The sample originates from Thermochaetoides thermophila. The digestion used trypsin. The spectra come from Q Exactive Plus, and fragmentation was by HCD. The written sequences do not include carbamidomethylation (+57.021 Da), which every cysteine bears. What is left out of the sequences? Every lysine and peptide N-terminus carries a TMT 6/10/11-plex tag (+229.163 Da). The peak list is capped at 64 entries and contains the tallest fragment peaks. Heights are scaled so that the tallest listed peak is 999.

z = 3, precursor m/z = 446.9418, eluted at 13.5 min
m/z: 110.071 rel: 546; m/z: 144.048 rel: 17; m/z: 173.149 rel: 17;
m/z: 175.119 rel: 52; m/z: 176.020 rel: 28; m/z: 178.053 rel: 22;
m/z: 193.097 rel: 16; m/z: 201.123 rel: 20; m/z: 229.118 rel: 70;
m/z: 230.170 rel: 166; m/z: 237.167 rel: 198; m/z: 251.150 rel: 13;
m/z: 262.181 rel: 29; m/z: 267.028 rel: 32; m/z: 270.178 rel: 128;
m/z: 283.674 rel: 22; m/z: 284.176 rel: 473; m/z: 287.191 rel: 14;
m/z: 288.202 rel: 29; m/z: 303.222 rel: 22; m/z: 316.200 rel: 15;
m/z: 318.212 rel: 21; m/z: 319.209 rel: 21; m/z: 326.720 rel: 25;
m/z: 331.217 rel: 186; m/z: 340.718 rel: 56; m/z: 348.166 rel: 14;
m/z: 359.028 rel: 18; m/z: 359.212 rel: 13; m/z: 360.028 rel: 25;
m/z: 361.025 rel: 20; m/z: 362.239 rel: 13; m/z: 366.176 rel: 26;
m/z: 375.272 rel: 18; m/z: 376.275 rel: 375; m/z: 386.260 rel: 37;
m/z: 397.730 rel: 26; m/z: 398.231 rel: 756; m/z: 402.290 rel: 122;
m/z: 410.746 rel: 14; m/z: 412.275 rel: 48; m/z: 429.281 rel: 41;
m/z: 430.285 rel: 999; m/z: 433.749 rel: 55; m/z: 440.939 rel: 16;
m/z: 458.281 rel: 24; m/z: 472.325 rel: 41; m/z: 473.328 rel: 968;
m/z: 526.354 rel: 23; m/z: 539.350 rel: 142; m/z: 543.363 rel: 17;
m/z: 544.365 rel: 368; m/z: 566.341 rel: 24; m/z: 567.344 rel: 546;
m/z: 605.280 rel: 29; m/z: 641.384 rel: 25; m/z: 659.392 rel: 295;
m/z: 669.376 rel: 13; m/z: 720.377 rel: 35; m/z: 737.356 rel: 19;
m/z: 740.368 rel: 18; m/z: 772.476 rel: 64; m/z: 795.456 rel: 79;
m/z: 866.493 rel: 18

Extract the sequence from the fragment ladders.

For the precursor at m/z 446.9418 in charge state 3+, the neutral mass is 1337.804 Da.

y series, C-terminal residue first, counted from water plus a proton (19.018):
y1 376.275: +357.257 = K(+229.16)
y2 473.328: +97.053 = P
y3 544.365: +71.037 = A
y4 659.392: +115.027 = D
y5 772.476: +113.084 = L/I
Between the last y ion and the whole peptide (MH+): 566.33 = an unresolved gap

b series, N-terminal residue first, counted from a proton (1.007):
b1 331.217: +330.210 = T with the terminal +229.16
b2 430.285: +99.068 = V
b3 567.344: +137.059 = H
b5 795.456: +228.112 = perhaps D + L/I, or E + V, or M + P (order unknown)
b6 866.493: +71.037 = A
From the last b ion to the whole peptide (MH+, less water): 454.31 = perhaps K(+229.16) + P (order unknown)

The sequence assigned to this spectrum is TVHLDAPK, and its computed mass is 1337.807 Da. Caveat: nothing in these steps tells L from I.

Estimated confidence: 0.99
Fragment ions: 430.285 [b2], 473.328 [y2], 398.231 [b5++], 567.344 [b3], 110.071 [immonium H], 284.176 [b3++], 376.275 [y1], 544.365 [y3], 659.392 [y4], 237.167 [y2++], 331.217 [b1], 230.170 [intact tag], 539.350 [a3], 402.290 [a2], 795.456 [b5], 229.118 [LD internal], 772.476 [y5], 340.718 [b4++], 433.749 [b6++], 412.275 [b2-H2O], 366.176 [HLD internal], 641.384 [y4-H2O], 526.354 [y3-H2O], 303.222 [a1], 201.123 [LD-CO internal], 866.493 [b6], 440.939 [p-H2O+++], 251.150 [HL internal]